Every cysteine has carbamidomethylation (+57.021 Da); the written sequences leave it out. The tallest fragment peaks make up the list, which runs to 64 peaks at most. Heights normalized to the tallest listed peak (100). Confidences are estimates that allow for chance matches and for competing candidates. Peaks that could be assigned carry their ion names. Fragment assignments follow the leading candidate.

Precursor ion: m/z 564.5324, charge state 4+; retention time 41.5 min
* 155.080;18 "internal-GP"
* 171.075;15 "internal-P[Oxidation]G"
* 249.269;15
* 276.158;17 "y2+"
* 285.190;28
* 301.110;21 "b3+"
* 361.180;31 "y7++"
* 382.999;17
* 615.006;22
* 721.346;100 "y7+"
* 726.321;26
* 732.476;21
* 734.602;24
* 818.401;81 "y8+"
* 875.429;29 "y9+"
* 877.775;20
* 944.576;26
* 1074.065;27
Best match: GDQGPVGRTGEVGAVGPP[Oxidation]GFAGEK 35%; else other 65%
Neutral mass: 2254.100 Da

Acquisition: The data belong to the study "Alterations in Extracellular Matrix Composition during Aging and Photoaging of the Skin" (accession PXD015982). Sample from Homo sapiens. Conditions of this sample: material: skin, forearm (sun-exposed); extract: insoluble ECM fraction (CNBr digest). Proteins were digested with trypsin. Spectra were acquired by HCD fragmentation; the instrument was LTQ Orbitrap Velos.